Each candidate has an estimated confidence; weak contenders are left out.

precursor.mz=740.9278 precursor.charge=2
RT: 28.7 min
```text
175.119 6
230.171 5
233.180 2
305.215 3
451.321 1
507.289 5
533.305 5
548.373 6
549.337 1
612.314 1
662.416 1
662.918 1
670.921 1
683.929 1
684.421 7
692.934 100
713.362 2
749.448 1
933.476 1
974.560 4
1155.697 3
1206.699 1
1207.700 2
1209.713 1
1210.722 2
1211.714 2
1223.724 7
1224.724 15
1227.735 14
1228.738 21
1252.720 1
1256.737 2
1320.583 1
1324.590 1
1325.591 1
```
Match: [TMTpro]-W[Oxidation]PQSNPK[TMTpro] (prob. 0.40); or another sequence or form (prob. 0.60)
Neutral mass: 1479.841 Da
Fragment annotation: 451.32 y1, 548.37 y2, 662.42 y3, 749.45 y4, 974.56 y6, 507.29 b1, 933.48 b5, 305.22 whole tag

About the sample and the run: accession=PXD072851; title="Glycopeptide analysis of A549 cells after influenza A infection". Sample details: organism: Homo sapiens; influenza A virus; strain: A549; material: cells; fraction: F14. Digested with trypsin. The experiment used HCD for fragmentation.